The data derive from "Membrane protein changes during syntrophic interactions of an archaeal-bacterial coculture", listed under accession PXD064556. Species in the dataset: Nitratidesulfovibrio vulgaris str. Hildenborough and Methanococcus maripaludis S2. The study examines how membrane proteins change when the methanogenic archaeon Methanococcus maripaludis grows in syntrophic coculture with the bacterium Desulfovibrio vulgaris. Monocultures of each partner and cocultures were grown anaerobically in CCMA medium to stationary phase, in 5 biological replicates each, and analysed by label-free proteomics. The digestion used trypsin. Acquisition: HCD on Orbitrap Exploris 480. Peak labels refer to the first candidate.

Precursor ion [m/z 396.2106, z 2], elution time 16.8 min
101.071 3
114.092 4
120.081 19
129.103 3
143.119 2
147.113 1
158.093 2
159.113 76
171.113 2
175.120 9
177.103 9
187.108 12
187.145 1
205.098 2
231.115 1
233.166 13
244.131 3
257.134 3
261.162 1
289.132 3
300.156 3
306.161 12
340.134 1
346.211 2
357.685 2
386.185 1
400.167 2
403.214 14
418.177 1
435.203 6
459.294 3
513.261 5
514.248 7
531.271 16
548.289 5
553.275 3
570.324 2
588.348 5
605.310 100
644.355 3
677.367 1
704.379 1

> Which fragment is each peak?
175.120 = y1 | 306.161 = y2 | 435.203 = y3 | 548.289 = y4 | 605.310 = y5 | 704.379 = y6 | 187.108 = b2 | 244.131 = b3 | 158.093 = y1-NH3 | 289.132 = y2-NH3 | 418.177 = y3-NH3 | 159.113 = a2 | 143.119 = internal GL-CO | 171.113 = internal GL | 300.156 = internal GLE

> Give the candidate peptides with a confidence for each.
1. SVGLEMR	secure